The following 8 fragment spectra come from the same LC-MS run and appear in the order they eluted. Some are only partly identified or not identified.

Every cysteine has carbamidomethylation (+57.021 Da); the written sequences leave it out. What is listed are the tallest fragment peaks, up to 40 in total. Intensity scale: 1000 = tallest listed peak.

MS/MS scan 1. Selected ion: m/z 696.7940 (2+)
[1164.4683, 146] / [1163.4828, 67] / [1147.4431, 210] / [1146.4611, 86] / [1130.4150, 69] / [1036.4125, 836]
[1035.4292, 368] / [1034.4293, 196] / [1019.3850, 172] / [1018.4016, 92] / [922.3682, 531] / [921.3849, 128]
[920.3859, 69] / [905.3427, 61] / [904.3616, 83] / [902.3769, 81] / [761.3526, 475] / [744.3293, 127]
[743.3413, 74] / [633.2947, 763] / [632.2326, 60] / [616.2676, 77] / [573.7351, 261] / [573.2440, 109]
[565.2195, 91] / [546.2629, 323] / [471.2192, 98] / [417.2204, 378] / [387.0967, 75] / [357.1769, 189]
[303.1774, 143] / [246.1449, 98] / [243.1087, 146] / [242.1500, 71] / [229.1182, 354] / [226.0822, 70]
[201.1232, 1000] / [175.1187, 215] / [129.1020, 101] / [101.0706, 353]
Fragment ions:
mz,ion
175.1187,y1 +R
303.1774,y2 +Q
417.2204,y3 +N
546.2629,y4 +E
633.2947,y5 +S
761.3526,y6 +Q
921.3849,y7 +C
1036.4125,y8 +N[Deamidated]
1164.4683,y9 +Q
229.1182,b2 +DL
357.1769,b3 +Q
632.2326,b5 +N[Deamidated]C
616.2676,y5-NH3
743.3413,y6-H2O
744.3293,y6-NH3
904.3616,y7-NH3
1018.4016,y8-H2O
1019.3850,y8-NH3
1146.4611,y9-H2O
1147.4431,y9-NH3
573.7351,y9-H2O++
201.1232,a2
242.1500,internal LQ
243.1087,internal NQ
101.0706,Q immonium
Best hit: DLQN[Deamidated]CQSENQR
Probability correct: 95%
Alternatives: nothing close

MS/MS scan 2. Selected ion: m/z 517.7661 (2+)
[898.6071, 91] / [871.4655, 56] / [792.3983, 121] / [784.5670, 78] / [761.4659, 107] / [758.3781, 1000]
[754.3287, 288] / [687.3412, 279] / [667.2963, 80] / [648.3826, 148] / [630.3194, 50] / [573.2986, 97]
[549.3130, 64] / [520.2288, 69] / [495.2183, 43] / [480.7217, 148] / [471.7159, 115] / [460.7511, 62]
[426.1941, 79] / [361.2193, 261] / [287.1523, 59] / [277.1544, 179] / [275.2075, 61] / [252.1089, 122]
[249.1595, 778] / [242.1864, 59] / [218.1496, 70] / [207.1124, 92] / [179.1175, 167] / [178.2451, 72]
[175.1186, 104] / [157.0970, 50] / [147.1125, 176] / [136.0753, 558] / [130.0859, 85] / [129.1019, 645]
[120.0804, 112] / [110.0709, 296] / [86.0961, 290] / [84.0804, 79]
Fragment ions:
mz,ion
175.1186,y1 +R
361.2193,y3 +SV
573.2986,y5 +PN[Deamidated]
287.1523,y5++
630.3194,y6 +G
687.3412,y7 +G
758.3781,y8 +A
871.4655,y9 +I
277.1544,b2 +YI
249.1595,a2
86.0961,L/I immonium
136.0753,Y immonium
Best hit: YIAGGPN[Deamidated]SVR
Probability correct: 98%
Alternatives: nothing close

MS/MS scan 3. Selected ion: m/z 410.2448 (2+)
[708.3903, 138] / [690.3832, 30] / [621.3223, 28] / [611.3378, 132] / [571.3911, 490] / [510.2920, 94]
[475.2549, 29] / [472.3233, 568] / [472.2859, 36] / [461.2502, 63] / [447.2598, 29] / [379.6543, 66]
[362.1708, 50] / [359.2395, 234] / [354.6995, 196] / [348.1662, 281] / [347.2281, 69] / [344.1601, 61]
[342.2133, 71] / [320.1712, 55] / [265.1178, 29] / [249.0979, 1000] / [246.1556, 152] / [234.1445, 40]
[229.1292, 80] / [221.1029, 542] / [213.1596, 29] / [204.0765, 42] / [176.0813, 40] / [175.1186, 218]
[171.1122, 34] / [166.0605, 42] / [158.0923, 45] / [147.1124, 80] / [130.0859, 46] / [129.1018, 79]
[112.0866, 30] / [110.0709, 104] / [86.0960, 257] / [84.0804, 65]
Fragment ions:
mz,ion
175.1186,y1 +R
246.1556,y2 +A
359.2395,y3 +L
472.3233,y4 +L
571.3911,y5 +V
249.0979,b2 +[Glu->pyro-Glu]-EH
348.1662,b3 +V
461.2502,b4 +L
158.0923,y1-NH3
229.1292,y2-NH3
342.2133,y3-NH3
221.1029,a2
320.1712,a3
213.1596,internal VL
86.0960,L/I immonium
110.0709,H immonium
112.0866,R-NH3 immonium
Best hit: [Glu->pyro-Glu]-EHVLLAR
Probability correct: 75%
Alternatives: nothing close

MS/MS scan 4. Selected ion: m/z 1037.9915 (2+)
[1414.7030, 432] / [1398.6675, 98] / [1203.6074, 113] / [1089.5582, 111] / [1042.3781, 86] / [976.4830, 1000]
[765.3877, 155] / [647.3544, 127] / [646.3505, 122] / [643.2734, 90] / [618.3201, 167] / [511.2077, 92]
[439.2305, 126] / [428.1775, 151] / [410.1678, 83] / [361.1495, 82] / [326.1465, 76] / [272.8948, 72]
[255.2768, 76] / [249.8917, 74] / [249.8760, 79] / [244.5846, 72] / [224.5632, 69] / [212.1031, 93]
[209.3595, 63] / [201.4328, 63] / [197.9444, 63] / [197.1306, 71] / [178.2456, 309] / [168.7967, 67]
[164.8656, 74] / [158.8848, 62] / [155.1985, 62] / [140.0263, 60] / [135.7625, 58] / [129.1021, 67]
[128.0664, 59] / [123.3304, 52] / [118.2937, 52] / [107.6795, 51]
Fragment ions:
mz,ion
618.3201,y6
765.3877,y7 +F
976.4830,y9 +PN
1089.5582,y10 +L
1203.6074,y11 +N
1414.7030,y13 +PN
129.1021,y1-H2O
428.1775,b5-H2O
212.1031,internal NP
326.1465,internal NPN
439.2305,internal PNNL
Best hit: TEGSATNPNNLPNFGASQQK
Probability correct: 90%
Alternatives: nothing close

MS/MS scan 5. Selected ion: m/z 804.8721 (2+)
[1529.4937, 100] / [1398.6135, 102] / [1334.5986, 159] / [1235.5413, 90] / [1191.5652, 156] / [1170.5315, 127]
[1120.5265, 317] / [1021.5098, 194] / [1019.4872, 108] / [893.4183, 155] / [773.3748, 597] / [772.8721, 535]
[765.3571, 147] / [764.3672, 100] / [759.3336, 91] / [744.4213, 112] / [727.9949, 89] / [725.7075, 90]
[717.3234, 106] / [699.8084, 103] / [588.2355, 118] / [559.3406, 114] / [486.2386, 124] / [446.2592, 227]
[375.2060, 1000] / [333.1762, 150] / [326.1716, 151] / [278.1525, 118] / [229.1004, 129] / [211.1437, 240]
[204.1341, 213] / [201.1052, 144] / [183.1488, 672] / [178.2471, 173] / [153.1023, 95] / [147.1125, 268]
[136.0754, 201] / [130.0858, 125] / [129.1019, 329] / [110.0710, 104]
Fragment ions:
mz,ion
147.1125,y1 +K
278.1525,y2 +M
375.2060,y3 +P
765.3571,y6 +NFE
893.4183,y7 +Q
1021.5098,y8 +K
1398.6135,y11 +DM[Oxidation]D
699.8084,y11++
211.1437,b2 +[Delta:H(2)C(2)]-AL
326.1716,b3 +D
588.2355,b5 +M[Oxidation]D
129.1019,y1-H2O
130.0858,y1-NH3
486.2386,y4-H2O
1334.5986,y11-CH4SO
183.1488,a2
772.8721,parent-CH4SO++
201.1052,internal PM-CO
229.1004,internal PM
773.3748,parent-CH4SO++ iso1
Best hit: [Delta:H(2)C(2)]-ALDM[Oxidation]DKQNFEPMK
Probability correct: 85%
Alternatives: nothing close

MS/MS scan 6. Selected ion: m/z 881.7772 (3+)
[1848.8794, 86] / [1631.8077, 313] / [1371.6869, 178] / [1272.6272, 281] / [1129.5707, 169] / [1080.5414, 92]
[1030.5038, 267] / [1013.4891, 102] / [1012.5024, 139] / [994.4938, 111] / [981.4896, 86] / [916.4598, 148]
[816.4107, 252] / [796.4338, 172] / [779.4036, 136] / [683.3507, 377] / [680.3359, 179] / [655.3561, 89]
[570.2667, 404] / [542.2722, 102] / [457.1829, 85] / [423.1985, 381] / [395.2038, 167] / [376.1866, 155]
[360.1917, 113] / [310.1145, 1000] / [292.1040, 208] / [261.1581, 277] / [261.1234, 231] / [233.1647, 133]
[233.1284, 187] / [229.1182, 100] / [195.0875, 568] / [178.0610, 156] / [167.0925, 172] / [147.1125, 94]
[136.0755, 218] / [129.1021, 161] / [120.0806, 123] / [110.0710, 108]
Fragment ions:
mz,ion
147.1125,y1 +K
261.1581,y2 +N
680.3359,y5 +QQY
779.4036,y6 +V
916.4598,y7 +H
1030.5038,y8 +N
1129.5707,y9 +V
1631.8077,y13
816.4107,y13++
195.0875,b2 +GH
310.1145,b3 +D
423.1985,b4 +I
570.2667,b5 +F
683.3507,b6 +I
796.4338,b7 +L
1012.5024,b9 +SE
1272.6272,b11 +PY
1371.6869,b12 +V
129.1021,y1-H2O
292.1040,b3-H2O
994.4938,b9-H2O
167.0925,a2
395.2038,a4
542.2722,a5
655.3561,a6
229.1182,internal DI
233.1284,internal PY-CO
261.1234,internal PY
360.1917,internal PYV
376.1866,internal DIF
110.0710,H immonium
120.0806,F immonium
136.0755,Y immonium
Best hit: GHDIFILSEPYVE[Methyl]VNHVQQYNK
Probability correct: 90%
Alternatives: nothing close

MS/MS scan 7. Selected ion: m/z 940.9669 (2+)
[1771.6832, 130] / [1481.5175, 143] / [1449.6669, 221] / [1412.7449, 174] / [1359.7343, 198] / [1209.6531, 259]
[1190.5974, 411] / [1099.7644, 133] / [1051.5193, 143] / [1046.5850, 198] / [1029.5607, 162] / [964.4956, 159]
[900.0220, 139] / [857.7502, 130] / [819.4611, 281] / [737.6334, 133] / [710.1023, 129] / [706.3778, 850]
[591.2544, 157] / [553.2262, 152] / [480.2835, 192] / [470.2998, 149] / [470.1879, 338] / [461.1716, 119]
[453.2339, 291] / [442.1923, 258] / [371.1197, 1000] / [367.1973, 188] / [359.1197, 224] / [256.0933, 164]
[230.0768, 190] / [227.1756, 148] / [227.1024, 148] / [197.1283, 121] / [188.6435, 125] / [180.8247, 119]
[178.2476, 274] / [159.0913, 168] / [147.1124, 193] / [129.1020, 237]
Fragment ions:
mz,ion
147.1124,y1 +K
367.1973,y3 +GY
480.2835,y4 +I
706.3778,y6 +PE
819.4611,y7 +L
1046.5850,y9 +QV
1209.6531,y10 +Y
256.0933,b3 +[Delta:H(2)C(2)]-GGD
371.1197,b4 +D
470.1879,b5 +V
129.1020,y1-H2O
1029.5607,y9-NH3
553.2262,b6-H2O
442.1923,a5
227.1024,internal PE
Best hit: [Delta:H(2)C(2)]-GGDDVTTYQVLPEIGYK
Probability correct: 85%
Alternatives: nothing close

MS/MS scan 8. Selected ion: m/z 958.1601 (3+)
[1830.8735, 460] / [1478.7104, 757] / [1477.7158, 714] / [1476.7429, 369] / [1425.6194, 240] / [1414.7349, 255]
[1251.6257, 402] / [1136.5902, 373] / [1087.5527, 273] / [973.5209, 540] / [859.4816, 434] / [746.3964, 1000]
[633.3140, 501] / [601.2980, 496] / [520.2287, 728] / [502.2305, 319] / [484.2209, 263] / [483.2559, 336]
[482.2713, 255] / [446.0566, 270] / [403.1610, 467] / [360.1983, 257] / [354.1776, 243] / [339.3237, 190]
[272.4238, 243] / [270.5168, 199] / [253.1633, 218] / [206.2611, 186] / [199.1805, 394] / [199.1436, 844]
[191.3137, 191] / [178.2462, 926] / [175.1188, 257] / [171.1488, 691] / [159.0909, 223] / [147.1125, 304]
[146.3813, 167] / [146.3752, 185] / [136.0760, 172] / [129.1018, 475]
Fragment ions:
mz,ion
175.1188,y1 +R
360.1983,y3 +GQ
520.2287,y4 +C
633.3140,y5 +I
746.3964,y6 +L
859.4816,y7 +I
973.5209,y8 +N
1136.5902,y9 +Y
1477.7158,y12 +PEN[Deamidated]
1830.8735,y16
199.1436,b2 +VV
601.2980,b5 +TDW
171.1488,a2
354.1776,internal PNAA
403.1610,internal TDW
502.2305,internal VTDW
136.0760,Y immonium
159.0909,W immonium
1478.7104,y12 iso1
Best hit: VVTDWVTIKPNAAPEN[Deamidated]YNILICGQR
Probability correct: 90%
Alternatives: nothing close

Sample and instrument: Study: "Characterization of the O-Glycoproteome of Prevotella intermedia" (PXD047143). Derived from Prevotella intermedia ATCC 25611 = DSM 20706. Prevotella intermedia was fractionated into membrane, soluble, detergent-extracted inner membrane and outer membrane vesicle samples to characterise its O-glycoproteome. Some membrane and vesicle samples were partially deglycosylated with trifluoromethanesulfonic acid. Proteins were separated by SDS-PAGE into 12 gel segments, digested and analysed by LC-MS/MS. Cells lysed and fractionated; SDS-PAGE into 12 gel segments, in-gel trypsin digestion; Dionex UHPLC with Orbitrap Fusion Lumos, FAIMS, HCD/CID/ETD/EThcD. Sample details: strain: ATCC 25611. The proteins underwent trypsin digestion. Measurements were performed with Orbitrap Fusion Lumos as the instrument.